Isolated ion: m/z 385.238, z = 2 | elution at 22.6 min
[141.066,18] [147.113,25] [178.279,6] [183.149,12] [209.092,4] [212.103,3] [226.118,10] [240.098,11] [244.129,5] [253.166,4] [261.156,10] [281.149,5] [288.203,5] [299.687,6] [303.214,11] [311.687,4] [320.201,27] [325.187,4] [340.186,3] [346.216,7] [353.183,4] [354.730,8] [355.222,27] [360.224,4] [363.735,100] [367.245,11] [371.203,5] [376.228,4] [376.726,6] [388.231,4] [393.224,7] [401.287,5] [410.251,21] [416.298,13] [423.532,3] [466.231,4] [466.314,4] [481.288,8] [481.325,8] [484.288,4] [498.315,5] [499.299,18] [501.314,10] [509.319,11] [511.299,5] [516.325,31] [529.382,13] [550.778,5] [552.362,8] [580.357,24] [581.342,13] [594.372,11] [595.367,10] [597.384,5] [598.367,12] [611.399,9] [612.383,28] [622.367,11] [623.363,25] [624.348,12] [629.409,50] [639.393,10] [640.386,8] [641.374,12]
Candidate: [Carbamyl]-LPRVGGK (very likely)
PTMs: carbamylation on the N-terminus | Molecular formula: C33H60N12O9 | Backbone bonds with an ion: 4 of 6 | Taxon: Mus musculus | Order not shown by the fragments: L1-P2
Fragment matches: 147.113 y1 | 244.129 y3-NH3 | 261.156 y3 | 360.224 y4 | 376.726 precursor-NH3++ | 393.224 b3-NH3 | 410.251 b3 | 481.325 a4 | 499.299 y5-NH3 | 509.319 b4 | 516.325 y5 | 595.367 a6 | 623.363 b6

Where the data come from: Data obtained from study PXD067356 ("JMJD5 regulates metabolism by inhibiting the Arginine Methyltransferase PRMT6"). The study's record names Homo sapiens and Mus musculus. Recorded for this sample: genotype: JMJD5 wild type. Enzyme: trypsin. These are HCD spectra acquired on Orbitrap Fusion Lumos.